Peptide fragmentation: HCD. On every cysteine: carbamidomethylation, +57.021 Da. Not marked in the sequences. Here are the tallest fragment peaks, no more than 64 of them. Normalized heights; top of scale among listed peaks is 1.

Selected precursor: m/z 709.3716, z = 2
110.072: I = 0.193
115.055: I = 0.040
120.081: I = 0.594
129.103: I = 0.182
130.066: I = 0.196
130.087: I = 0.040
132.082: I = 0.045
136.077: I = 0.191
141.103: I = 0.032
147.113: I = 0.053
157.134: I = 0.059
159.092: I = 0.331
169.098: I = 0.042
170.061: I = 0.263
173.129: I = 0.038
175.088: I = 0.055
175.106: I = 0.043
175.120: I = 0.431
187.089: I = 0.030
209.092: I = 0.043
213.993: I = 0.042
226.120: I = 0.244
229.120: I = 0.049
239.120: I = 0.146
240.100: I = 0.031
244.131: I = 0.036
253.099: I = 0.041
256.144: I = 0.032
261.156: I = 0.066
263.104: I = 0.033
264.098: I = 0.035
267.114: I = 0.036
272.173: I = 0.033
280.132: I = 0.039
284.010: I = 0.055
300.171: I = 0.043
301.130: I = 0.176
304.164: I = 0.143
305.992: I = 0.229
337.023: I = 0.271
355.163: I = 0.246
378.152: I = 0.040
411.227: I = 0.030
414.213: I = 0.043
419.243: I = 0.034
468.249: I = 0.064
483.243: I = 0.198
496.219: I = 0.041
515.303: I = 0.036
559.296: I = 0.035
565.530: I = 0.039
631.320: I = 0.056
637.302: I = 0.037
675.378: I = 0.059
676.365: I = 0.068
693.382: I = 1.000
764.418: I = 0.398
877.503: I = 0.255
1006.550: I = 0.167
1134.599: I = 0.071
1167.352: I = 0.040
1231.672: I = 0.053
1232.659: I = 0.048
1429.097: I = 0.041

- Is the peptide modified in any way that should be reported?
  The answer is no.

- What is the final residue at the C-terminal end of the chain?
  Arginine (R).

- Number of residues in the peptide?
  It has 12 residues.

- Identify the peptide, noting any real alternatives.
  WPQELAPIGHNR (very high)

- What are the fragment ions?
  y1 (175.120) | y4 (483.243) | y6 (693.382) | y7 (764.418) | y8 (877.503) | y9 (1006.550) | y10 (1134.599) | y10-NH3²⁺ (559.296) | b5-NH3 (637.302) | a2 (256.144) | AP-CO internal (141.103) | AP internal (169.098) | PQ internal (226.120) | PQE internal (355.163) | ELAP internal (411.227) | PQEL internal (468.249) | immonium H (110.072) | immonium W (159.092)

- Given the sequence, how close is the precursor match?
  Compared with the calculated m/z (709.3704), the error amounts to +1.7 ppm.